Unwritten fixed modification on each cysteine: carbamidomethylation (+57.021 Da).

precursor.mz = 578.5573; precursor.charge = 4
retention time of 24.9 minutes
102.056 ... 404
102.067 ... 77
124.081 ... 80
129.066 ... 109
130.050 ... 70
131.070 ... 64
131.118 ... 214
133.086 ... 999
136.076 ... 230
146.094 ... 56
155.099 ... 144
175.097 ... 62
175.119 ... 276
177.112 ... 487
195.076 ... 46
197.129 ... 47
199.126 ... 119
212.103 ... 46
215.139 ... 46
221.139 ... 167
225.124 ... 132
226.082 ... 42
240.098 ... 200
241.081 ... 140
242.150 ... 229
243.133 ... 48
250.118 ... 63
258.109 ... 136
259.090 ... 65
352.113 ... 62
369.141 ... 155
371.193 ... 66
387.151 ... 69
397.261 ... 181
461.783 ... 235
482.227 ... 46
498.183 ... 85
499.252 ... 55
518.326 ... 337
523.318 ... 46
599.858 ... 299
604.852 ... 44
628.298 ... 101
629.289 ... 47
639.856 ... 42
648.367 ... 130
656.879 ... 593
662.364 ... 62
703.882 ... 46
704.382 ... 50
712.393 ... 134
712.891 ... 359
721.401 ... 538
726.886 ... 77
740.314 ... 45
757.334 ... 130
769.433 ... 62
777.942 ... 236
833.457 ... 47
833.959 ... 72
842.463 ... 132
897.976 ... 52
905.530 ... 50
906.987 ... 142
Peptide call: LQEQEELENYIEHVLLRR
Posterior probability: 99%
Also possible: none
Modifications: none | Molecular formula: C101H163N29O33 | Theoretical neutral mass: 2310.1968 Da | Mass error: +1.4 ppm | Explained intensity: 62% | Cleavages seen: 12 of 17 | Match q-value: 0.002 | Protein: Neurosecretory protein VGF (VGF, O15240) | Protein positions: 597-614 | Measured neutral mass: 2310.200 Da | Stretches of unproven order: L1-Q2, H13-R17
Ions assigned:
mz,ion
102.056,imm E
136.076,imm Y
175.119,y1
215.139,int(EL-CO)
225.124,b2-NH3
240.098,int(QE-H2O)
242.150,b2
243.133,int(EL)
258.109,int(QE)
369.141,int(EQE-H2O)
371.193,b3
387.151,int(EQE)
397.261,y6(2+)
461.783,y7(2+)
482.227,b4-NH3
499.252,b4
518.326,y8(2+)
599.858,y9(2+)
628.298,b5
648.367,y10-NH3(2+)
656.879,y10(2+)
712.393,y11-H2O(2+)
712.891,y11-NH3(2+)
721.401,y11(2+)
740.314,b6-NH3
757.334,b6
769.433,y12-NH3(2+)
777.942,y12(2+)
833.457,y13-H2O(2+)
833.959,y13-H2O(2+) 13C
842.463,y13(2+)
897.976,y14-H2O(2+)
905.530,y7-NH3
906.987,y14(2+)

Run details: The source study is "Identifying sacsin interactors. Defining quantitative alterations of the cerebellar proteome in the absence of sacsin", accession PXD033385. Species listed for the study: Homo sapiens and Mus musculus. The digestion used trypsin. For these spectra the fragmentation method was HCD.